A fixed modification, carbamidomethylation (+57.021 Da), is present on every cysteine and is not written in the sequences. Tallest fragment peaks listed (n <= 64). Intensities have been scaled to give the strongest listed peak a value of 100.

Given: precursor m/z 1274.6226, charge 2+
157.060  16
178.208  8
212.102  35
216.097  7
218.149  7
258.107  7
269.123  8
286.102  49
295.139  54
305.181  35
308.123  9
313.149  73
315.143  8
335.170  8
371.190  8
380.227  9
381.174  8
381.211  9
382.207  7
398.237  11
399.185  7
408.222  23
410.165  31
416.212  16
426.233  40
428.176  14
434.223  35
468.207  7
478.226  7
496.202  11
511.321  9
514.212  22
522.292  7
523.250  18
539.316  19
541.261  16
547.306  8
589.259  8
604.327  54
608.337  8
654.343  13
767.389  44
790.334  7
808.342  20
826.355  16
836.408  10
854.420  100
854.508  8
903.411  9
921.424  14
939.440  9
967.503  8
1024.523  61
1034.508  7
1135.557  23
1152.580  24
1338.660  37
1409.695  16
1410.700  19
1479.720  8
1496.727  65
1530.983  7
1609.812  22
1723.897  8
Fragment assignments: 218.149: y2+ +AK, 305.181: y3+ +S, 434.223: y4+ +E, 547.306: y5+ +I, 604.327: y6+ +G, 767.389: y7+ +Y, 854.420: y8+ +S, 967.503: y9+ +I, 1024.523: y10+ +G, 1152.580: y11+ +Q, 1338.660: y12+ +W, 1409.695: y13+ +A, 1496.727: y14+ +S, 1609.812: y15+ +I, 157.060: b2+ +[Acetyl]-GG, 286.102: b3+ +E, 399.185: b4+ +I, 514.212: b5+ +D, 826.355: b8+ +PNT, 939.440: b9+ +L, 416.212: y4-H2O+, 836.408: y8-H2O+, 1135.557: y11-NH3+, 381.174: b4-H2O+, 496.202: b5-H2O+, 808.342: b8-H2O+, 921.424: b9-H2O+, 1034.508: b10-H2O+, 258.107: a3+, 371.190: a4+, 212.102: internal-PN, 216.097: internal-NT, 295.139: internal-PNT-H2O, 308.123: internal-SYG, 313.149: internal-PNT, 315.143: internal-WQ, 426.233: internal-PNTL, 428.176: internal-DPNT, 539.316: internal-PNTLI, 1410.700: y13+ 13C
Possible identities:
1. [Acetyl]-GGEIDPNTLISAWQGISYGIESAK (confidence 75%)
Neutral mass: 2547.231 Da

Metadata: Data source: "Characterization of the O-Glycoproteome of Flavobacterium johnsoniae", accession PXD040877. Sample: Flavobacterium johnsoniae UW101. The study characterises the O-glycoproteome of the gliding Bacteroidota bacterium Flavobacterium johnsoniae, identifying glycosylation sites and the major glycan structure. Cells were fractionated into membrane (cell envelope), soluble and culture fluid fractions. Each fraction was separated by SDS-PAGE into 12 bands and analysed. Experimental condition: strain: UW101; material: soluble fraction; extract: SDS-PAGE gel bands, trypsin digest. Digestion of the proteins employed trypsin. Instrument for these spectra: Orbitrap Fusion Lumos.